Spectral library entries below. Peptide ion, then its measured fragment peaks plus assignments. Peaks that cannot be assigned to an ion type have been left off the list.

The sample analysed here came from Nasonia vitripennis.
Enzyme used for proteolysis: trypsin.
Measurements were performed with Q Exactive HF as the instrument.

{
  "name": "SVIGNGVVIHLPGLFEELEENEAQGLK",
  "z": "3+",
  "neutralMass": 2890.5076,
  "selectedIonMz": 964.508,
  "data": [[215.14, 7, "int. EL-CO"], [243.13, 5, "int. EL"], [249.12, 5, "int. FE-CO"], [251.15, 13, "int. IH"], [260.20, 5, "y2"], [277.12, 13, "int. FE"], [282.18, 5, "b3-H2O"], [285.15, 12, "int. IGN"], [300.19, 15, "b3"], [317.22, 33, "y3"], [339.20, 5, "b4-H2O"], [350.21, 15, "int. VIH"], [364.23, 13, "int. IHL"], [406.16, 13, "int. FEE"], [445.27, 13, "y4"], [463.30, 5, "int. VIHL"], [510.26, 5, "b6-H2O"], [516.32, 23, "y5"], [609.34, 5, "b7-H2O"], [610.32, 7, "b7-NH3"], [645.34, 21, "y6"], [673.32, 6, "int. PGLFEE"], [759.40, 41, "y7"], [870.43, 6, "y8-H2O"], [871.42, 6, "y8-NH3"], [881.47, 7, "b17^2"], [888.44, 74, "y8"], [901.94, 18, "y16^2"], [958.46, 6, "y17^2"], [976.54, 15, "b10"], [999.47, 7, "y9-H2O"], [1017.48, 100, "y9"], [1026.99, 11, "y18^2"], [1083.55, 7, "y19^2"], [1089.64, 26, "b11"], [1130.57, 53, "y10"], [1133.08, 8, "y20^2"], [1211.14, 10, "y22^2"], [1241.59, 5, "y11-H2O"], [1259.61, 46, "y11"], [1268.14, 7, "y23^2"], [1268.64, 16, "y23^2 M+1"], [1279.64, 5, "b24-NH3^2"], [1288.14, 15, "b24^2"], [1296.66, 50, "y24^2"], [1353.19, 21, "y25^2"], [1388.65, 26, "y12"], [1535.71, 21, "y13"], [1648.80, 5, "y14"], [1785.86, 7, "y16-NH3"], [1802.89, 70, "y16"], [2053.01, 6, "y18"]]
}
ID confidence: 99%